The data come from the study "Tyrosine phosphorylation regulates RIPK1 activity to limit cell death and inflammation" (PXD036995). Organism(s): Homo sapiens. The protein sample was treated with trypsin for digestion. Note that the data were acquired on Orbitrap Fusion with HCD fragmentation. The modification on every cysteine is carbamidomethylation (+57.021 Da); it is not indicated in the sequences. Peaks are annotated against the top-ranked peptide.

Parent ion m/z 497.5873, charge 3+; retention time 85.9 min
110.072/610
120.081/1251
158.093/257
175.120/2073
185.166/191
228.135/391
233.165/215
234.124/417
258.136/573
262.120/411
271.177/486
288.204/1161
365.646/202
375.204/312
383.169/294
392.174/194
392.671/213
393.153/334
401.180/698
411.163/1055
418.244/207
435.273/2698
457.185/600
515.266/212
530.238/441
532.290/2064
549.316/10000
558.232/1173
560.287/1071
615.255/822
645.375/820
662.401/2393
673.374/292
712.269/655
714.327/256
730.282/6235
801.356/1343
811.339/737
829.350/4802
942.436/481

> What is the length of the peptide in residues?
Length: 13 residues.

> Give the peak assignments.
175.120 -> y(1); 288.204 -> y(2); 435.273 -> y(3); 549.316 -> y(4); 662.401 -> y(5); 411.163 -> b(4); 558.232 -> b(5); 615.255 -> b(6); 730.282 -> b(7); 365.646 -> b(7)^2; 829.350 -> b(8); 942.436 -> b(9); 158.093 -> y(1)-NH3; 271.177 -> y(2)-NH3; 418.244 -> y(3)-NH3; 532.290 -> y(4)-NH3; 645.375 -> y(5)-NH3; 393.153 -> b(4)-H2O; 712.269 -> b(7)-H2O; 811.339 -> b(8)-H2O; 383.169 -> a(4); 530.238 -> a(5); 801.356 -> a(8); 228.135 -> internal LN; 234.124 -> internal NF-CO; 262.120 -> internal NF; 375.204 -> internal LNF; 457.185 -> internal HFGD; 110.072 -> immonium H; 120.081 -> immonium F

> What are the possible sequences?
DGTHFGDVLNFLR - 99%

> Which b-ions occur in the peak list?
b4, b5, b6, b7, b8 and b9.

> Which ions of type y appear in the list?
y1, y2, y3, y4 and y5.

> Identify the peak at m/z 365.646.
The peak at m/z 365.646 is assigned to b(7)^2, which represents the first 7 residues (DGTHFGD), charge 2+.

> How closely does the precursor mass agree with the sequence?
The error is +5.8 ppm, given a calculated m/z of 497.5844.